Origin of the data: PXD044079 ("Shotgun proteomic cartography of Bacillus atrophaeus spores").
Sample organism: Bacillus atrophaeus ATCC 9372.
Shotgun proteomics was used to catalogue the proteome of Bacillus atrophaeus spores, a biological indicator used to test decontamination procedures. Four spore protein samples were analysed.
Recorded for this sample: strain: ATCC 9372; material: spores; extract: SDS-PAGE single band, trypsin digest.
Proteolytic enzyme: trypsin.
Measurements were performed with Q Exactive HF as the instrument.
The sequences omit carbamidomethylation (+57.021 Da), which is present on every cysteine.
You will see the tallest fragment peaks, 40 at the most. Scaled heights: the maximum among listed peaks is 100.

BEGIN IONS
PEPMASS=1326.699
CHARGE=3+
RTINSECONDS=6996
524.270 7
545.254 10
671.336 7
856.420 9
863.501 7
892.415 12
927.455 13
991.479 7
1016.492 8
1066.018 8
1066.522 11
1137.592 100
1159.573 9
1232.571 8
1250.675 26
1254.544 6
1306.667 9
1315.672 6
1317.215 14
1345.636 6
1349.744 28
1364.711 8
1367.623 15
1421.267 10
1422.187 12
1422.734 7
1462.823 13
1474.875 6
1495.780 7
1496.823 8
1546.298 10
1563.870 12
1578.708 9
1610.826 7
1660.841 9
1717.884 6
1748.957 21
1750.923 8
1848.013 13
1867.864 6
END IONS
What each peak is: y4 (524.270); b5 (545.254); y5 (671.336); y7 (856.420); y8 (927.455); b18^2 (1016.492); b19^2 (1066.018); b19^2 M+1 (1066.522); y10 (1137.592); y11 (1250.675); b11 (1254.544); b24-NH3^2 (1306.667); y12 (1349.744); b25^2 (1364.711); b12 (1367.623); y13 (1462.823); y14 (1563.870); b14 (1578.708); y16 (1748.957); y17 (1848.013)
Call: TTVNEITETNEIPNPDKLVVGQTIVIPIAGQFYDVK and a sodium ion in place of a proton (+21.982 Da), position not fixed by the fragments, 40%
Observed mass: 3977.075 Da